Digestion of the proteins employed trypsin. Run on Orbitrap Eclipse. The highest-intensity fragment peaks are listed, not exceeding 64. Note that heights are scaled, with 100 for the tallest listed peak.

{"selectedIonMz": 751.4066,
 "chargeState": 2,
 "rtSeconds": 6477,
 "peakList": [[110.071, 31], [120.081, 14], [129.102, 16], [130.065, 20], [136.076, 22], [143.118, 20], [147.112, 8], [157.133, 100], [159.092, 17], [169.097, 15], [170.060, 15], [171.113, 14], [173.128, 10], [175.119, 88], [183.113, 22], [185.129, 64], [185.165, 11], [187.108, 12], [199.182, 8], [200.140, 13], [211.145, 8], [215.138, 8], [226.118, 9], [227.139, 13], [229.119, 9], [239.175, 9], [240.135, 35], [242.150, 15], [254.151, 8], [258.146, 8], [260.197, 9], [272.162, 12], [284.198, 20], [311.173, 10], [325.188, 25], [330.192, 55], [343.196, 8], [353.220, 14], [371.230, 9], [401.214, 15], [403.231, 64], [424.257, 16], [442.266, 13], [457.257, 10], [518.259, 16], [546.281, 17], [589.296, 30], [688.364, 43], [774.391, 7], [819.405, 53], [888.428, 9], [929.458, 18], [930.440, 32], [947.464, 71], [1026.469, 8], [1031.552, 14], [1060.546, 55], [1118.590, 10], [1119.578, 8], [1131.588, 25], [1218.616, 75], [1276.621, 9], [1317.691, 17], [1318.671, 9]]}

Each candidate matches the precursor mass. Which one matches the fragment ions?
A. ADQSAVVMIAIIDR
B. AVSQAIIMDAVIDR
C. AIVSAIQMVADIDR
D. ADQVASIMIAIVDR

Selected: C, AIVSAIQMVADIDR. Compare the matched b and y ions: 2 for A, 7 for B, 15 for C and 2 for D.

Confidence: near certain
Assignments: 175.12 (y(1)); 403.23 (y(3)); 518.26 (y(4)); 589.30 (y(5)); 688.36 (y(6)); 819.41 (y(7)); 947.46 (y(8)); 1060.55 (y(9)); 1131.59 (y(10)); 1218.62 (y(11)); 1317.69 (y(12)); 185.13 (b(2)); 284.20 (b(3)); 371.23 (b(4)); 442.27 (b(5)); 929.46 (y(8)-H2O); 930.44 (y(8)-NH3); 353.22 (b(4)-H2O); 424.26 (b(5)-H2O); 157.13 (a(2)); 143.12 (int(VA-CO)); 169.10 (int(VS-H2O)); 171.11 (int(VA)); 187.11 (int(VS)); 229.12 (int(DI)); 240.14 (int(VSA-H2O)); 242.15 (int(IQ)); 254.15 (int(SAI-H2O)); 258.15 (int(VSA)); 272.16 (int(SAI))